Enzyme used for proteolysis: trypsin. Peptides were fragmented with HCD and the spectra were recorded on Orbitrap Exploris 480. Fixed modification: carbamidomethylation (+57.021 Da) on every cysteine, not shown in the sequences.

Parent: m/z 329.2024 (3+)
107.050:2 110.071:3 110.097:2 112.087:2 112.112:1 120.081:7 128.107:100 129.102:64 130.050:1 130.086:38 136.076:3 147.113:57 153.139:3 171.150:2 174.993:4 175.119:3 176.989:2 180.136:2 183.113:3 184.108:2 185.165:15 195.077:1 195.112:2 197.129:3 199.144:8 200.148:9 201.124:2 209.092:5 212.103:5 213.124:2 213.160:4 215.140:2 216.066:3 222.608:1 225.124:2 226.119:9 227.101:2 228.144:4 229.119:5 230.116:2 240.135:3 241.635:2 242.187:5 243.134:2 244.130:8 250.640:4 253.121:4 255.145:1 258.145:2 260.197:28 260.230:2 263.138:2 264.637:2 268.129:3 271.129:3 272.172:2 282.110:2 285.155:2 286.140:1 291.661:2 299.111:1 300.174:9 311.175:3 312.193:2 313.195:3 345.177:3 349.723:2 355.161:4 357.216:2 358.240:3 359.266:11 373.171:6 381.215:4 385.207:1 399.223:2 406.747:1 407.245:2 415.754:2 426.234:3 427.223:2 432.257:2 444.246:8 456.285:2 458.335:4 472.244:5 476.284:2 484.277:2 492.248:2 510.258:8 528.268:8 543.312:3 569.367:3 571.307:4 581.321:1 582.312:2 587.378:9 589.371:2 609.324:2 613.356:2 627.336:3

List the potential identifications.
(+42.01)-LDKEVVIK [0.90]

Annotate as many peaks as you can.
128.107: a1, 129.102: y1-H2O, 130.086: y1-NH3, 147.113: y1, 171.150: internal VV-CO, 180.136: y3^2, 185.165: internal VI-CO, 199.144: internal VV, 201.124: internal EV-CO, 213.160: internal VI, 229.119: internal EV, 240.135: internal KE-H2O, 242.187: y2-H2O, 243.134: a2, 244.130: internal DK, 253.121: b2-H2O, 258.145: internal KE, 260.197: y2, 264.637: b4^2, 271.129: b2, 349.723: y6-NH3^2, 355.161: internal DKE-H2O, 357.216: internal KEV, 358.240: y6^2, 359.266: y3, 373.171: internal DKE, 381.215: b3-H2O, 399.223: b3, 406.747: y7-H2O^2, 407.245: y7-NH3^2, 415.754: y7^2, 456.285: internal KEVV, 458.335: y4, 472.244: internal DKEV, 510.258: b4-H2O, 528.268: b4, 569.367: y5-H2O, 587.378: y5, 609.324: b5-H2O, 627.336: b5

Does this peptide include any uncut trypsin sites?
Missed sites: 1, after K3.